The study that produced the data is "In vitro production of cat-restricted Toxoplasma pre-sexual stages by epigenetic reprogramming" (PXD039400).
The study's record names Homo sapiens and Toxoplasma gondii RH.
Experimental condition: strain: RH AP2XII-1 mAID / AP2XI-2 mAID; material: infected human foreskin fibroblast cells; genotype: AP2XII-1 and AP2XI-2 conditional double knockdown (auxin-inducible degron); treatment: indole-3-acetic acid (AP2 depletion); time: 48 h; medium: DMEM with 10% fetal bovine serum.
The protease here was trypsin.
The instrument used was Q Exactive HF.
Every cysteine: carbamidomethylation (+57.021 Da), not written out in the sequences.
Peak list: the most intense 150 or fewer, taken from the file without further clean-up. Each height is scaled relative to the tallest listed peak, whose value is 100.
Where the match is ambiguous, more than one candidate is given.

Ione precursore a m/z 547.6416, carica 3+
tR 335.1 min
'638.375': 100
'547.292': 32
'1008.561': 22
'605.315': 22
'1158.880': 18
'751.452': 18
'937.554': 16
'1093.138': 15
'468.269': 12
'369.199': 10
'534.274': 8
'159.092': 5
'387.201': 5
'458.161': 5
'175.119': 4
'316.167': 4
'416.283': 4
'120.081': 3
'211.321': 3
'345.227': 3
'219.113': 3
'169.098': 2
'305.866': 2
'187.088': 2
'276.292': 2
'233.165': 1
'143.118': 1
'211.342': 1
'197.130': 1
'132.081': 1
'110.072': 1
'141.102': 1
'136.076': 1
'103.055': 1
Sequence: VPAFAFAWLGLVGHR
Estimated confidence: firm, 99%
Chemical formula: C81H117N21O16 | Calculated monoisotopic mass: 1639.8987 Da | Mass error: +2.6 ppm | Matched intensity: 61% | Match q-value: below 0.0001
Fragment matches: 110.07 (immonium H); 120.08 (immonium F); 141.10 (internal PA-CO); 159.09 (immonium W); 169.10 (internal PA); 175.12 (y(1)); 197.13 (b(2)); 219.11 (internal AF); 316.17 (internal PAF); 369.20 (y(3)); 387.20 (internal PAFA); 468.27 (y(4)); 534.27 (internal PAFAF); 638.38 (y(6)); 751.45 (y(7)); 1008.56 (y(9))